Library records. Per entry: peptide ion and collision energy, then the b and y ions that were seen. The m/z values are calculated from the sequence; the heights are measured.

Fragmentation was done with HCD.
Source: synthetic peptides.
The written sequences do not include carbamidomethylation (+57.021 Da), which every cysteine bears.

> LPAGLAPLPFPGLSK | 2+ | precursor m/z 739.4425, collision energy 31
211.144 | 180 (b2)
234.145 | 90 (y2)
282.181 | 100 (b3)
339.203 | 400 (b4)
452.287 | 120 (b5)
501.303 | 480 (y5)
523.324 | 230 (b6)
620.377 | 70 (b7)
648.372 | 40 (y6)
682.900 | 150 (y14(2+))
733.461 | 100 (b8)
745.424 | 810 (y7)
858.508 | 60 (y8)
955.561 | 1000 (y9)
977.582 | 80 (b10)
1026.598 | 430 (y10)
1131.656 | 30 (b12)
1139.682 | 70 (y11)
1196.704 | 160 (y12)
1267.741 | 200 (y13)
1364.794 | 30 (y14)

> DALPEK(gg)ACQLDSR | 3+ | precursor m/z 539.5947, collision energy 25
187.071 | 110 (b2)
262.151 | 50 (y2)
300.155 | 70 (b3)
377.178 | 30 (y3)
490.262 | 30 (y4)
546.267 | 20 (y8(2+))
610.788 | 10 (y9(2+))
618.321 | 30 (y5)
659.314 | 1000 (y10(2+))
715.856 | 80 (y11(2+))
778.351 | 20 (y6)
849.388 | 20 (y7)

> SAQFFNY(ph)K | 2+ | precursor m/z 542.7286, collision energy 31
147.113 | 110 (y1)
159.076 | 420 (b2)
287.135 | 260 (b3)
326.131 | 90 (y4(2+))
390.142 | 390 (y2)
399.665 | 20 (y5(2+))
434.203 | 60 (b4)
463.694 | 30 (y6(2+))
504.185 | 610 (y3)
651.254 | 900 (y4)
798.322 | 1000 (y5)
926.381 | 40 (y6)

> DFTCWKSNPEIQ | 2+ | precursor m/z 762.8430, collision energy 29
147.076 | 1000 (y1)
260.160 | 640 (y2)
263.103 | 220 (b2)
364.150 | 130 (b3)
486.256 | 320 (y4)
520.219 | 40 (b8(2+))
524.181 | 60 (b4)
568.745 | 40 (b9(2+))
600.299 | 20 (y5)
633.266 | 90 (b10(2+))
689.808 | 20 (b11(2+))
710.260 | 60 (b5)
815.426 | 120 (y7)
838.355 | 30 (b6)
925.387 | 60 (b7)
1001.505 | 110 (y8)
1039.430 | 270 (b8)
1161.536 | 70 (y9)
1262.583 | 30 (y10)
1265.526 | 250 (b10)
1378.610 | 70 (b11)

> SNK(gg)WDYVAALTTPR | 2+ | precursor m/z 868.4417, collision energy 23
175.119 | 80 (y1)
272.172 | 380 (y2)
373.219 | 480 (y3)
444.220 | 900 (b3)
474.267 | 560 (y4)
587.351 | 450 (y5)
630.299 | 360 (b4)
658.388 | 470 (y6)
729.425 | 870 (y7)
745.326 | 210 (b5)
767.904 | 640 (y12(2+))
828.494 | 560 (y8)
908.390 | 210 (b6)
991.557 | 420 (y9)
1007.458 | 410 (b7)
1078.495 | 260 (b8)
1106.584 | 1000 (y10)
1149.532 | 300 (b9)
1262.616 | 210 (b10)
1292.663 | 920 (y11)
1363.664 | 130 (b11)

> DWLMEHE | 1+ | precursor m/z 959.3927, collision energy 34
148.060 | 20 (y1)
285.119 | 1000 (y2)
302.114 | 720 (b2)
414.162 | 210 (y3)
415.198 | 480 (b3)
545.202 | 180 (y4)
546.238 | 70 (b4)
658.286 | 110 (y5)
675.281 | 30 (b5)
812.340 | 60 (b6)
844.366 | 50 (y6)

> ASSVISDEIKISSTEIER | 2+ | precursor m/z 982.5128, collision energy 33
175.119 | 360 (y1)
246.108 | 120 (b3)
345.177 | 470 (b4)
458.261 | 110 (b5)
647.336 | 60 (y5)
734.368 | 90 (y6)
753.886 | 290 (y13(2+))
789.362 | 90 (b8)
810.428 | 320 (y14(2+))
821.400 | 1000 (y7)
859.962 | 80 (y15(2+))
903.478 | 110 (y16(2+))
934.484 | 770 (y8)
1062.579 | 990 (y9)
1143.626 | 100 (b11)
1175.663 | 350 (y10)
1304.706 | 230 (y11)
1419.733 | 240 (y12)
1506.765 | 710 (y13)
1619.849 | 120 (y14)

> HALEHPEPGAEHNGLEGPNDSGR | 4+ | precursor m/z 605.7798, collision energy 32
175.119 | 70 (y1)
209.103 | 250 (b2)
226.119 | 50 (b4(2+))
232.140 | 30 (y2)
294.648 | 220 (b5(2+))
319.172 | 400 (y3)
322.187 | 70 (b3)
323.151 | 120 (y6(2+))
343.174 | 60 (b6(2+))
351.662 | 70 (y7(2+))
407.696 | 960 (b7(2+))
416.183 | 30 (y8(2+))
434.199 | 80 (y4)
435.871 | 180 (b12(3+))
451.230 | 390 (b4)
456.222 | 10 (b8(2+))
473.885 | 260 (b13(3+))
484.733 | 30 (b9(2+))
492.892 | 590 (b14(3+))
520.251 | 70 (b10(2+))
530.587 | 120 (b15(3+))
536.245 | 80 (y16(3+))
548.242 | 90 (y5)
558.257 | 20 (y11(2+))
573.601 | 120 (b16(3+))
584.773 | 270 (b11(2+))
588.289 | 840 (b5)
592.608 | 40 (b17(3+))
611.610 | 70 (y18(3+))
626.787 | 90 (y12(2+))
645.295 | 320 (y6)
653.302 | 70 (b12(2+))
657.296 | 10 (y19(3+))
691.308 | 20 (y13(2+))
700.311 | 20 (y20(3+))
701.316 | 10 (b20(3+))
702.317 | 820 (y7)
710.324 | 20 (b13(2+))
730.326 | 20 (b21(3+))
738.005 | 20 (y21(3+))
738.834 | 60 (b14(2+))
755.337 | 70 (y15(2+))
761.684 | 50 (y22(3+))
803.864 | 1000 (y16(2+))
814.384 | 170 (b7)
831.359 | 550 (y8)
859.898 | 70 (b16(2+))
868.385 | 20 (y17(2+))
888.408 | 60 (b17(2+))
916.912 | 70 (y18(2+))
944.443 | 90 (y9)
985.441 | 10 (y19(2+))
1001.465 | 250 (y10)
1039.496 | 10 (b10)
1115.508 | 140 (y11)
1168.538 | 50 (b11)
1252.567 | 30 (y12)

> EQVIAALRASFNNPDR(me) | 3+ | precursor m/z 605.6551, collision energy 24
189.135 | 20 (y1)
258.108 | 120 (b2)
357.177 | 60 (b3)
401.214 | 40 (y3)
470.261 | 10 (b4)
515.257 | 20 (y4)
545.773 | 40 (y9(2+))
602.315 | 130 (y10(2+))
629.300 | 40 (y5)
637.834 | 370 (y11(2+))
673.352 | 1000 (y12(2+))
729.894 | 700 (y13(2+))
776.369 | 10 (y6)
779.428 | 500 (y14(2+))